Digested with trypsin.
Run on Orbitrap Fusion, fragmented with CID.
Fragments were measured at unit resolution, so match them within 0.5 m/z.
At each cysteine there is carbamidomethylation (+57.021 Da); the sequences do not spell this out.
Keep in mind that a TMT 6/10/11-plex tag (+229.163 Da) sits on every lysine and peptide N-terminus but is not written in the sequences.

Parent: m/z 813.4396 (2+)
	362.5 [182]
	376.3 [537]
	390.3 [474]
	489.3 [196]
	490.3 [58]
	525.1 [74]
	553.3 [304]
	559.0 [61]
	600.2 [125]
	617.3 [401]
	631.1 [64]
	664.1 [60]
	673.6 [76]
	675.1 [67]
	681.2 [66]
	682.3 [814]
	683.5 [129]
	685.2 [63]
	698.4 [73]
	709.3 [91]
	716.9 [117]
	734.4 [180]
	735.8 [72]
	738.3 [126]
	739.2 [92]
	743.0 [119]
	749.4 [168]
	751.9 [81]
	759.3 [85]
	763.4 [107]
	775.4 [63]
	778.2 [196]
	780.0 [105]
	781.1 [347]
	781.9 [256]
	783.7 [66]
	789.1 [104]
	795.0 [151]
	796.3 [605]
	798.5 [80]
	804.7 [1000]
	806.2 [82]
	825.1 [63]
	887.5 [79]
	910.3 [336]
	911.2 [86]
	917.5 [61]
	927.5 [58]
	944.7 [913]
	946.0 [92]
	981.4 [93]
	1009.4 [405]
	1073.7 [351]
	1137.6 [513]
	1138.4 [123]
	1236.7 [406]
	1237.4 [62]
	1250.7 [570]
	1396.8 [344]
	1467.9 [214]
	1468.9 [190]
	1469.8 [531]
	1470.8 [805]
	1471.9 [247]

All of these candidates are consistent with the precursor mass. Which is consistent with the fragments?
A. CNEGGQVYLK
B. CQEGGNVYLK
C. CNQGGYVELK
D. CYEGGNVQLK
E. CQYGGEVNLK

Option D. Per candidate, the matched b and y ions number 7 for A, 8 for B, 6 for C, 17 for D and 10 for E.

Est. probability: 99%
Assignments: 376.3 is y1, 390.3 is b1, 489.3 is y2, 490.3 is y2 M+1, 553.3 is b2, 617.3 is y3, 682.3 is b3, 683.5 is b3 M+1, 698.4 is y4-H2O, 796.3 is b5, 804.7 is parent-H2O++, 887.5 is y6, 910.3 is b6, 911.2 is b6 M+1, 927.5 is y7-NH3, 944.7 is y7, 981.4 is a7, 1009.4 is b7, 1073.7 is y8, 1137.6 is b8, 1138.4 is b8 M+1, 1236.7 is y9, 1250.7 is b9